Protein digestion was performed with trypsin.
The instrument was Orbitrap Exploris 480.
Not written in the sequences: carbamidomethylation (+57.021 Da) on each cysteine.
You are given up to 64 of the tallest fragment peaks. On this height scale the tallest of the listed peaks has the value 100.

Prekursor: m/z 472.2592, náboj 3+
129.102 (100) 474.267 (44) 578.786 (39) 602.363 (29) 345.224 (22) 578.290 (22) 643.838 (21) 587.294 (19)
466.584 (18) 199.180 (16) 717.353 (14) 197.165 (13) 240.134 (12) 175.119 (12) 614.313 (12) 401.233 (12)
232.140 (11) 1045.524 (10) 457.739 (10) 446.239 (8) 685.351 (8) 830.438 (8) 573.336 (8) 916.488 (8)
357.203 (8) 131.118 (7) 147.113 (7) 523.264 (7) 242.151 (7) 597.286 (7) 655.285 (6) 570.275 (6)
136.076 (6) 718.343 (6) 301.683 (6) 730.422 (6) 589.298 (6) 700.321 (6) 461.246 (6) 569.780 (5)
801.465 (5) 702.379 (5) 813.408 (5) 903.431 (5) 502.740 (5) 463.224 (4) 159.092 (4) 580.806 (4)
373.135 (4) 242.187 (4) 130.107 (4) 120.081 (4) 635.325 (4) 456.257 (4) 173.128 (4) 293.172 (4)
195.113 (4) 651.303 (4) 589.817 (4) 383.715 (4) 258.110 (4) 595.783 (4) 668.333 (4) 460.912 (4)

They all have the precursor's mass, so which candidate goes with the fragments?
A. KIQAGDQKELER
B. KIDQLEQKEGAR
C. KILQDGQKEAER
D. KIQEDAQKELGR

KIQEDAQKELGR, labeled D. b and y ions matched: 6 for A, 4 for B, 4 for C and 18 for D.

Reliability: 0.99
Ion assignments:
- y1, 175.119
- y2, 232.140
- int. IQ, 242.151
- b2, 242.187
- int. QE, 258.110
- y5-NH3++, 293.172
- y5++, 301.683
- y3, 345.224
- y6-NH3++, 357.203
- int. QED, 373.135
- y7++, 401.233
- y4-H2O, 456.257
- precursor-NH3+++, 466.584
- y4, 474.267
- y9++, 523.264
- y10-H2O++, 578.290
- y10-NH3++, 578.786
- y10++, 587.294
- b5-NH3, 597.286
- y5, 602.363
- b5, 614.313
- y11-NH3++, 635.325
- y11++, 643.838
- b6-NH3, 668.333
- b6, 685.351
- y6, 730.422
- y7, 801.465
- b7, 813.408
- y8, 916.488
- y9, 1045.524